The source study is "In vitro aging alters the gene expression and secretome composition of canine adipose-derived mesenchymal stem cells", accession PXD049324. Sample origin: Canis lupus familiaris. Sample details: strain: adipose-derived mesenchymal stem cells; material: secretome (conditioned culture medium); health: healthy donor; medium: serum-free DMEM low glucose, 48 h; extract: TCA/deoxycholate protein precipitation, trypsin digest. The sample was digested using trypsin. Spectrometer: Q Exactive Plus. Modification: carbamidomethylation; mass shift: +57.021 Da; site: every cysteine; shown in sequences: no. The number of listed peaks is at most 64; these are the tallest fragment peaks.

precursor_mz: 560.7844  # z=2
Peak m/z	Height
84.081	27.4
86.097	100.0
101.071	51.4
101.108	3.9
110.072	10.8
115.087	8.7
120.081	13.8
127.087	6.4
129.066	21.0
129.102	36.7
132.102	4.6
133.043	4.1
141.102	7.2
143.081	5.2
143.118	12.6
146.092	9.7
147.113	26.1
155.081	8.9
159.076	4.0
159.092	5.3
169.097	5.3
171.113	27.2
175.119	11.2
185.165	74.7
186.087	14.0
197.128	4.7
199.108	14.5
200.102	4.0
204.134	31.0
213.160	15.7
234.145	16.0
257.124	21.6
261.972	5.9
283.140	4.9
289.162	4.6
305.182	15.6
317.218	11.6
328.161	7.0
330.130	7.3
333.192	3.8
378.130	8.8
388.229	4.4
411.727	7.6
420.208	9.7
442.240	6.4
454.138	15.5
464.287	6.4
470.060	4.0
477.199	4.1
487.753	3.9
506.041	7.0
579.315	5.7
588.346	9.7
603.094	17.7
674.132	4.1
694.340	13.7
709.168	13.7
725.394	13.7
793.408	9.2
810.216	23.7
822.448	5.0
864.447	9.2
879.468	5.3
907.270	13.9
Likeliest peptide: AGQAVDDFIGK [99%]
Modifications: none; Chemical formula: C49H77N13O17; Calculated monoisotopic mass: 1119.5560 Da; Share of listed intensity explained: 47%; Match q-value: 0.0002; Protein's organism: Canis lupus; Precursor neutral mass: 1119.554 Da; Stretches of unproven order: A1-G2
Matched peaks: 84.081: imm K-17 | 86.097: imm L/I | 101.071: a2 | 101.108: imm K | 120.081: imm F | 129.066: b2 | 129.102: y1-18 | 147.113: y1 | 204.134: y2 | 257.124: b3 | 317.218: y3 | 328.161: b4 | 330.130: internal VDD | 378.130: internal DDF | 464.287: y4 | 477.199: internal VDDF | 487.753: y9-18(2+) | 579.315: y5 | 694.340: y6 | 793.408: y7 | 864.447: y8